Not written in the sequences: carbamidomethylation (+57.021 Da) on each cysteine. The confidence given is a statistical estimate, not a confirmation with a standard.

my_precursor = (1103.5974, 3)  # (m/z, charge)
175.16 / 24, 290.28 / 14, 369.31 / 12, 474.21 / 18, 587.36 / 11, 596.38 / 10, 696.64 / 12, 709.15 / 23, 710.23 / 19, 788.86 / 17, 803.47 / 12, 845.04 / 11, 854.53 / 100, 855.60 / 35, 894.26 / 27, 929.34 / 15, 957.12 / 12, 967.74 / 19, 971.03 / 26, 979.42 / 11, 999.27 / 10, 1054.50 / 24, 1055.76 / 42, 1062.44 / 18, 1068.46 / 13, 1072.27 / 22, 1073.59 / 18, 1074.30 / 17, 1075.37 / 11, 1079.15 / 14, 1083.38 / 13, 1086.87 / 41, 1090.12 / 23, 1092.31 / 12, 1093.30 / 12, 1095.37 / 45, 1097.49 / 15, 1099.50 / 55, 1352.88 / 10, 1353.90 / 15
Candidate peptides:
#1 LNIDEHPGVWQQIGQQLGLQSIPAVIAIDR - very likely, 90%
Modifications: none; Chemical formula: C148H238N42O44; Intensity explained: 31%; Bond coverage: 8 of 29; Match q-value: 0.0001
Assignments: 175.16 -> y1, 290.28 -> y2, 474.21 -> y4, 587.36 -> y5, 854.53 -> y8, 855.60 -> y8 isotope, 967.74 -> y9, 979.42 -> b17²⁺, 1054.50 -> y10, 1352.88 -> y13

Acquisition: Origin (species): Methylorubrum extorquens PA1. Sample conditions: strain: PA1; material: bacterial cells; setting: in planta (Arabidopsis thaliana phyllosphere). The protease used was trypsin. Tandem mass spectra were obtained on Orbitrap Fusion by means of HCD fragmentation. The fragment scans are low resolution (about ±0.5 m/z).